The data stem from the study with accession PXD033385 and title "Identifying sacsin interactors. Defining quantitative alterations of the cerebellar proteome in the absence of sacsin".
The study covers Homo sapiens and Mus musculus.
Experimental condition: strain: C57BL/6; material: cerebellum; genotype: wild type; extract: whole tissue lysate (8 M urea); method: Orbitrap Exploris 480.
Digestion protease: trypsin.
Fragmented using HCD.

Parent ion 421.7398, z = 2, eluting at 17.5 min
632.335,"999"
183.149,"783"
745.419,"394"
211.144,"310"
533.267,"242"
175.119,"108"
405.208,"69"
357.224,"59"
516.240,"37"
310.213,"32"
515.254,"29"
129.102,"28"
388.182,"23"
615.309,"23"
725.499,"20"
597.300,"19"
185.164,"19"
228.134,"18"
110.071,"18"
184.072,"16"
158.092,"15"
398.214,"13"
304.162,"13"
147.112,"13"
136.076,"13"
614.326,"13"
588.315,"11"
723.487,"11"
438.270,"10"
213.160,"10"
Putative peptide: PIVQTER
P(correct): 99%
Modifications: none
Calculated mass: 841.4658 Da
Error: -0.9 ppm
Explained intensity: 93%
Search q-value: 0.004
Measured neutral mass: 841.465 Da
Termini: one end was not made by the enzyme
Peak annotations: {"632.34": "y5", "183.15": "a2", "745.42": "y6", "211.14": "b2", "533.27": "y4", "175.12": "y1", "405.21": "y3", "516.24": "y4-NH3", "310.21": "b3", "515.25": "y4-H2O", "388.18": "y3-NH3", "615.31": "y5-NH3", "185.16": "IV-CO internal", "228.13": "VQ internal", "158.09": "y1-NH3", "304.16": "y2", "614.33": "y5-H2O", "438.27": "b4", "213.16": "IV internal"}